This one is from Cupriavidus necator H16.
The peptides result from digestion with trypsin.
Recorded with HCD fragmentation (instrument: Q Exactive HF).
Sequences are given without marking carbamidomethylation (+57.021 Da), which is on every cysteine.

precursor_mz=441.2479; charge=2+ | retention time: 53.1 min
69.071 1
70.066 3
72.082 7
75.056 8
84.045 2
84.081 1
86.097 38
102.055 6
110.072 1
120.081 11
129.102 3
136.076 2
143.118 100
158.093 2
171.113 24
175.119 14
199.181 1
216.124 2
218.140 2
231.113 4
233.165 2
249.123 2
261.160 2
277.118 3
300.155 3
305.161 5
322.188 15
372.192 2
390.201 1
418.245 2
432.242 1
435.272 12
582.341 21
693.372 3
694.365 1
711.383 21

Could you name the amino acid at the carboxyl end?
Arginine (R)

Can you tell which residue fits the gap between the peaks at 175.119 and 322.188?
The gap is 147.069, which matches phenylalanine (F), residue mass 147.068.

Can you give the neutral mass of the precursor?
First m/z − 1.00728, then × 2: 880.481 Da.

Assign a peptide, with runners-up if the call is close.
GIEFLFR, 99%

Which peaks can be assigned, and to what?
m/z 84.045: imm E-H2O
m/z 86.097: imm L/I
m/z 102.055: imm E
m/z 120.081: imm F
m/z 143.118: a2
m/z 158.093: y1-NH3
m/z 171.113: b2
m/z 175.119: y1
m/z 233.165: internal FL-CO
m/z 249.123: internal EF-CO
m/z 261.160: internal FL
m/z 277.118: internal EF
m/z 300.155: b3
m/z 305.161: y2-NH3
m/z 322.188: y2
m/z 372.192: internal IEF-H2O
m/z 390.201: internal IEF
m/z 418.245: y3-NH3
m/z 432.242: p-H2O 2+
m/z 435.272: y3
m/z 582.341: y4
m/z 693.372: y5-H2O
m/z 711.383: y5